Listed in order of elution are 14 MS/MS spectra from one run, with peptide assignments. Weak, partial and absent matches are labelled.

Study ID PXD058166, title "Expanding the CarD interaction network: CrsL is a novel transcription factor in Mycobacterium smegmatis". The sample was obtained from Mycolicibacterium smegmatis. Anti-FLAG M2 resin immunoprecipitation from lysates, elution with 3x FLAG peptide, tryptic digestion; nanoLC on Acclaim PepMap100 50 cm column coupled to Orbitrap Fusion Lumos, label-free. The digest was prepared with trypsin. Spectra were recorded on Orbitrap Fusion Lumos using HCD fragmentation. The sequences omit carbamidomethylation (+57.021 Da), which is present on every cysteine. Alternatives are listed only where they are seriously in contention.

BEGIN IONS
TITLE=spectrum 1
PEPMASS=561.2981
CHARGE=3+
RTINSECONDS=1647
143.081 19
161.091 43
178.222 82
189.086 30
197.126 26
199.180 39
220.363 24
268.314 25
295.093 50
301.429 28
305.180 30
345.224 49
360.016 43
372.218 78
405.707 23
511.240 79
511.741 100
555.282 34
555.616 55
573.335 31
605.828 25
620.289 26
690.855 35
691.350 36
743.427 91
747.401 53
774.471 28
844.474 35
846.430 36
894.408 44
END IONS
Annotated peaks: 305.180 (y3+ +TGK), 743.427 (y7+), 372.218 (y7++), 844.474 (y8+ +T), 690.855 (y13++), 747.401 (y14++ +I), 189.086 (b2+ +ST), 161.091 (a2+), 555.616 (parent-NH3+++)
Best candidate: STINGHEVTPELVTGK
Probability correct: 90%
Elemental formula: C72H120N20O26 | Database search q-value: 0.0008

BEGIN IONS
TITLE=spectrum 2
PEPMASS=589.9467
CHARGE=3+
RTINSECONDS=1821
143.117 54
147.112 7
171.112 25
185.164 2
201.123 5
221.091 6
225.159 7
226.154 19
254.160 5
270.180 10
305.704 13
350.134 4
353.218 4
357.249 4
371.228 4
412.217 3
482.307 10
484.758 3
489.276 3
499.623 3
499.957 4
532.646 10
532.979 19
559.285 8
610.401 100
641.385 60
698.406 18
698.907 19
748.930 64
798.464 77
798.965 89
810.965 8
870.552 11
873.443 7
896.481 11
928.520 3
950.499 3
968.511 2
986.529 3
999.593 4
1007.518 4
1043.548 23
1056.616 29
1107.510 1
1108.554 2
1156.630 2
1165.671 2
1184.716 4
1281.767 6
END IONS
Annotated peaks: 147.112 (y1+ +K), 950.499 (y9+), 1007.518 (y10+ +G), 1108.554 (y11+ +T), 221.091 (b2+ +YG), 350.134 (b3+ +E)
Best candidate: YGEYFTGAM[Oxidation]GAESIKK
Probability correct: 90%
Elemental formula: C79H118N18O26S | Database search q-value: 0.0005 | Organism: Mycolicibacterium smegmatis
Probably mixed in: GLVTNPKGEFIPRPIK, 3+, precursor 589.35. Ions: 171.112 (b2+), 270.180 (b3+), 357.249 (y3+), 371.228 (b4+), 610.401 (y5+), 870.552 (y7+), 896.481 (b9+), 999.593 (y8+), 1043.548 (b10+), 1056.616 (y9+), 1156.630 (b11+), 1184.716 (y10+), 1281.767 (y11+)

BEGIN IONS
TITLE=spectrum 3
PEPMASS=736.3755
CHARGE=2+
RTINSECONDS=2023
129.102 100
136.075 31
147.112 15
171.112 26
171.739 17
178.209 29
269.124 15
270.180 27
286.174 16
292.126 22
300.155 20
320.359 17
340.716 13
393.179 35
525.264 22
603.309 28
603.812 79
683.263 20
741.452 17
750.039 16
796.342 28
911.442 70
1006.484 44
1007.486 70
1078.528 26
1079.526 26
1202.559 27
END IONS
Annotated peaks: 147.112 (y1+ +K), 525.264 (y5+), 911.442 (y9+), 1202.559 (y11+ +YQ), 171.112 (b2+ +GL), 270.180 (b3+ +V), 129.102 (y1-H2O+), 300.155 (int(GEI)), 136.075 (imm(Y))
Best candidate: GLVYQSGEIYGGTK
Probability correct: 90%
Elemental formula: C66H102N16O22 | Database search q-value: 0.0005 | Organism: Mycolicibacterium smegmatis

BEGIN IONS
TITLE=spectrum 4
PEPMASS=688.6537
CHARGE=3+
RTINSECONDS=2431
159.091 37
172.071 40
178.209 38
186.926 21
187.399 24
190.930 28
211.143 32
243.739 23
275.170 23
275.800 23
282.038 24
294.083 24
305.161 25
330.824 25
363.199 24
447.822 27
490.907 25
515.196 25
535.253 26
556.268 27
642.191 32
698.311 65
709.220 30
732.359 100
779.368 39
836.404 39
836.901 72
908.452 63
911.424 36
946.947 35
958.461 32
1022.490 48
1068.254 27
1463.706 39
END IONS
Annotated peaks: 535.253 (y5+), 698.311 (y6+ +Y), 908.452 (y8+ +PL), 1022.490 (y9+ +N), 1463.706 (y13+), 732.359 (y13++), 911.424 (y16++ +DGW), 946.947 (y17++ +A), 172.071 (b2+ +GN), 211.143 (int(PL)), 556.268 (int(PDTKN)), 159.091 (imm(W))
Best candidate: GNADGWPDTKNPLYADAMK
Probability correct: 90%
Elemental formula: C90H134N24O30S | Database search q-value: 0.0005 | Organism: Mycolicibacterium smegmatis

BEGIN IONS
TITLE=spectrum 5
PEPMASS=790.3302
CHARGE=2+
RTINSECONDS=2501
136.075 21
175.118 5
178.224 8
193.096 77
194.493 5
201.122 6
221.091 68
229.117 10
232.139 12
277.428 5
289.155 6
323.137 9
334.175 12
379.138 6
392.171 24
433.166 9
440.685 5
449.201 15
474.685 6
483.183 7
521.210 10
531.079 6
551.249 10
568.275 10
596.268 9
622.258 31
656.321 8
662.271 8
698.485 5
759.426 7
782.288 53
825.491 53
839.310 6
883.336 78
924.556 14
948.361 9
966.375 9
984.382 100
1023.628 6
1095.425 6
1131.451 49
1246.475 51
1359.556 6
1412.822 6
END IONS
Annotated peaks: 175.118 (y1+ +R), 232.139 (y2+ +G), 392.171 (y3+ +C), 521.210 (y4+ +E), 622.258 (y5+ +T), 782.288 (y6+ +C), 883.336 (y7+ +T), 984.382 (y8+ +T), 1131.451 (y9+ +F), 1246.475 (y10+ +D), 1359.556 (y11+ +L), 221.091 (b2+ +GY), 334.175 (b3+ +L), 449.201 (b4+ +D), 596.268 (b5+ +F), 433.166 (y7-H2O++), 966.375 (y8-H2O+), 193.096 (a2+), 568.275 (a5+), 201.122 (int(LD-CO)), 229.117 (int(LD)), 136.075 (imm(Y))
Best candidate: GYLDFTTCTECGR
Probability correct: 99%
Elemental formula: C65H98N18O24S2 | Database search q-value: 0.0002 | Organism: Mycolicibacterium smegmatis

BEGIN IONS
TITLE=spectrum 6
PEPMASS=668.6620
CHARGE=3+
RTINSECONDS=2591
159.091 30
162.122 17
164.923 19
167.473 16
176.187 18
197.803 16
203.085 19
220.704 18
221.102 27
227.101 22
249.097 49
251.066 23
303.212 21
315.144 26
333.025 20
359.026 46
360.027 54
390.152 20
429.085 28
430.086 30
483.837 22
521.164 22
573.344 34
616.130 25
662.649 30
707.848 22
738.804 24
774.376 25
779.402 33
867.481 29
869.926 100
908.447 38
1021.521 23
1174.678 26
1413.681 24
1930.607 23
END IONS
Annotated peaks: 303.212 (y2+ +RK), 573.344 (y5+ +AAQ), 867.481 (y7+ +FF), 1413.681 (y12+), 869.926 (y15++ +PEV), 249.097 (b2-NH3+), 662.649 (parent-H2O+++), 159.091 (imm(W))
Best candidate: QHPEVSSWADFFAAQRK
Probability correct: 90%
Elemental formula: C91H130N26O26 | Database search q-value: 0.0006 | Organism: Mycolicibacterium smegmatis

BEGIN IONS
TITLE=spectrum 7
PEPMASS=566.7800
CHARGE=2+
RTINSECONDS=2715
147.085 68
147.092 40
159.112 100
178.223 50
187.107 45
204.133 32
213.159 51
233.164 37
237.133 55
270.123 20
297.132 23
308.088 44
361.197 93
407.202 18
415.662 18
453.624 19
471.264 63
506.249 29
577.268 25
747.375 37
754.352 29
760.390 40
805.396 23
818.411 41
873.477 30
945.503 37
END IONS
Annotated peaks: 361.197 (y2+ +WR), 577.268 (y4+ +TD), 747.375 (y6+ +GI), 818.411 (y7+ +A), 297.132 (b2-H2O+), 754.352 (b7-H2O+)
Best candidate: QWAGITDWR
Probability correct: 99%
Elemental formula: C52H73N15O14 | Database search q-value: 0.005 | Organism: Mycolicibacterium smegmatis

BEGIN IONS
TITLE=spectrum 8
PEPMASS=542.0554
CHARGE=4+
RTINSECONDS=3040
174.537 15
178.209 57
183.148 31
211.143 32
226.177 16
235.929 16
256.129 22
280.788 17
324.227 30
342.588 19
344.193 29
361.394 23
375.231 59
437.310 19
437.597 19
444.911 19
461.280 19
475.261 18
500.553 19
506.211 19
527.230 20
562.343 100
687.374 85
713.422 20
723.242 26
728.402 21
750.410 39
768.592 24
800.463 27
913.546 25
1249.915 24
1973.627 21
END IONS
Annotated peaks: 461.280 (y4+), 687.374 (y6+ +PE), 344.193 (y6++), 800.463 (y7+ +L), 913.546 (y8+ +I), 562.343 (y10++ +PI), 375.231 (y10+++), 750.410 (b6+), 183.148 (int(PI-CO)), 211.143 (int(PI)), 324.227 (int(PII)), 437.310 (int(PIIL))
Best candidate: LKDVFFYEPIILPEKASR
Probability correct: 90%
Elemental formula: C104H161N23O27 | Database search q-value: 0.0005 | Organism: Mycolicibacterium smegmatis

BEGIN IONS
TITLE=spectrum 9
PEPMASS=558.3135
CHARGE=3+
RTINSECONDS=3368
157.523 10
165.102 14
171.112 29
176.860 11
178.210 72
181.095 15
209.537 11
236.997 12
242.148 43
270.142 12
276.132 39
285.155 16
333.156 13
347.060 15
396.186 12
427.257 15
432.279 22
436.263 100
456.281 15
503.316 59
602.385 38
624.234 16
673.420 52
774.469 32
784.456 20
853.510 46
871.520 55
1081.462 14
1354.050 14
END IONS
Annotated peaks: 432.279 (y4+), 503.316 (y5+ +A), 602.385 (y6+ +V), 673.420 (y7+ +A), 774.469 (y8+ +T), 871.520 (y9+ +P), 436.263 (y9++), 242.148 (b3+ +AGI), 853.510 (y9-H2O+), 427.257 (y9-H2O++), 171.112 (int(GI)), 270.142 (int(PTA)), 276.132 (int(FQ)), 285.155 (int(QGV)), 333.156 (int(FQG))
Best candidate: AGIFQGVEPTAVAALTK
Probability correct: 90%
Elemental formula: C76H125N19O23 | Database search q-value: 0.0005 | Organism: Mycolicibacterium smegmatis

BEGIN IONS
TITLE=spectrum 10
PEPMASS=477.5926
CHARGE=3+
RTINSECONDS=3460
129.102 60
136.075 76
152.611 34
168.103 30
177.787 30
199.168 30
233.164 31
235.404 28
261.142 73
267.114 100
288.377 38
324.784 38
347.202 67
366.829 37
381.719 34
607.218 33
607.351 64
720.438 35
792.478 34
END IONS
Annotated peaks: 347.202 (y3+ +TAR), 607.351 (y5+ +FL), 720.438 (y6+ +L)
Best candidate: ADGIDAPALFLTAR
Probability correct: 60%

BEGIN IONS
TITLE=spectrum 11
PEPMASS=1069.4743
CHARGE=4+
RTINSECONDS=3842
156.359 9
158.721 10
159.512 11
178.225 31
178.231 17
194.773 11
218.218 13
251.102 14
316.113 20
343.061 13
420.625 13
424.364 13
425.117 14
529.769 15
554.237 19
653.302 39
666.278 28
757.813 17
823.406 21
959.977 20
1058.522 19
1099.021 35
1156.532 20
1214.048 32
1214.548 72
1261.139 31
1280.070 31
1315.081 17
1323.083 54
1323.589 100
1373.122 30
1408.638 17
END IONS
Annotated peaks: 1058.522 (y10+), 529.769 (y10++), 959.977 (y18++), 1099.021 (y20++ +YD), 1156.532 (y21++ +D), 1214.048 (y22++ +D), 1323.083 (y24++ +SM), 554.237 (b5+), 653.302 (b6+ +V), 823.406 (b8+ +GL), 666.278 (b12++), 316.113 (int(DEA)), 1214.548 (y22++ iso1), 1323.589 (y24++ iso1)
Best candidate: MGHDLVGLDDYDEAVSMDDYDEAVYLLGDRRPTESGGAQ
Probability correct: 90%
Elemental formula: C180H272N48O69S2 | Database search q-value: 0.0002 | Organism: Mycolicibacterium smegmatis

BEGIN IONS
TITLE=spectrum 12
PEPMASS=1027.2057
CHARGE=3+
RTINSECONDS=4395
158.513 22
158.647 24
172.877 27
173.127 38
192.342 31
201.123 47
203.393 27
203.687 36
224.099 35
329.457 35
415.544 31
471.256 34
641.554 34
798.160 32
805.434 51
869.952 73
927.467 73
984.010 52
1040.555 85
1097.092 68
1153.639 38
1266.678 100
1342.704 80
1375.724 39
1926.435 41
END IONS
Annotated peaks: 805.434 (y16++), 869.952 (y17++ +E), 927.467 (y18++ +D), 984.010 (y19++ +L), 1040.555 (y20++ +L), 1097.092 (y21++ +L), 1153.639 (y22++ +L), 1266.678 (y24++ +PE), 201.123 (b2+ +SL), 173.127 (a2+)
Best candidate: SLMTDPELLLLDEPAAGLDLGGREDLVAR
Probability correct: 90%
Elemental formula: C133H223N35O46S | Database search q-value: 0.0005 | Organism: Mycolicibacterium smegmatis

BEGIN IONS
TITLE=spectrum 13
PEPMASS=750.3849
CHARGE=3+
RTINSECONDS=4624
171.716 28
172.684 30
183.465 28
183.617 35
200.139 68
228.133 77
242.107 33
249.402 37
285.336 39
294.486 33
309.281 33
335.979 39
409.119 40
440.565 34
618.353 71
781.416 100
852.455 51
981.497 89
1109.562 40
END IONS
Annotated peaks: 618.353 (y6+), 781.416 (y7+ +Y), 852.455 (y8+ +A), 981.497 (y9+ +E), 1109.562 (y10+ +Q), 228.133 (b2+ +NI), 200.139 (a2+)
Best candidate: NIITNDAGEIVQEAYTTLAGR
Probability correct: 90%
Elemental formula: C96H157N27O35 | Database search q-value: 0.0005 | Organism: Mycolicibacterium smegmatis

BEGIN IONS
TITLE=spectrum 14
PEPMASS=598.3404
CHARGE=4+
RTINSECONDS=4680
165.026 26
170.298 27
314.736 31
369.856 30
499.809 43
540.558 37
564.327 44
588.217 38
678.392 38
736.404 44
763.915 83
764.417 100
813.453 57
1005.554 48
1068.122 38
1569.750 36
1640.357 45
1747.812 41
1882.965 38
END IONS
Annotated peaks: 499.809 (y9++), 564.327 (y10++ +E), 763.915 (y14++), 813.453 (y15++ +V), 1005.554 (y19++), 764.417 (y14++ iso1)
Best candidate: ALPVIAEAVGDQVEVLLDGGIRR
Probability correct: 60%